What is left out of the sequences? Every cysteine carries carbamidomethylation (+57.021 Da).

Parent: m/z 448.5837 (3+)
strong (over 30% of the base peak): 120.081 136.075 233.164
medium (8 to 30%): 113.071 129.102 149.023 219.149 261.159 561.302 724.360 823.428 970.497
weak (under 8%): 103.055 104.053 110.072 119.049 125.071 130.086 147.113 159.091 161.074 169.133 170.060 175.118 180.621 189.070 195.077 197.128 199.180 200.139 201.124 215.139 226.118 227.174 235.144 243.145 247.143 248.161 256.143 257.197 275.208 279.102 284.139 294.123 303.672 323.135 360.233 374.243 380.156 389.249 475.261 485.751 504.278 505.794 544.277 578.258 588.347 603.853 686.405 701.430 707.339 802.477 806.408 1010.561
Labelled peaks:
120.081	imm. F
233.164	a2
136.075	imm. Y
261.159	b2
129.102	y1-H2O
724.360	y6
561.302	y5
823.428	y7
219.149	int(FV-CO)
970.497	y8
374.243	b3
199.180	int(LI-CO)
389.249	y3
147.113	y1
227.174	int(LI)
247.143	int(FV)
130.086	y1-NH3
275.208	y2
243.145	int(NK)
707.339	y6-NH3
257.197	y2-H2O
504.278	y4
806.408	y7-NH3
485.751	y8²⁺
Proposed peptides: {"FLIFVYGDNKK": "99%"}
Elemental formula: C66H98N14O16 | Calculated monoisotopic mass: 1342.7285 Da | Precursor mass error: +0.6 ppm | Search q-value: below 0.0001
Likely also present: GMNPWPVAHTLLDGKR [z=4] - y1 175.118, b2 189.070, y3 360.233, y4 475.261, y5 588.347, y6 701.430, y7 802.477

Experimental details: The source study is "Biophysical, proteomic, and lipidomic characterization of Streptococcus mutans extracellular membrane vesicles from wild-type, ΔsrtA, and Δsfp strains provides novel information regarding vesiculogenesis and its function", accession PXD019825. Biological source: Streptococcus mutans serotype C. Protease used: trypsin. The instrument in this experiment was Q Exactive HF.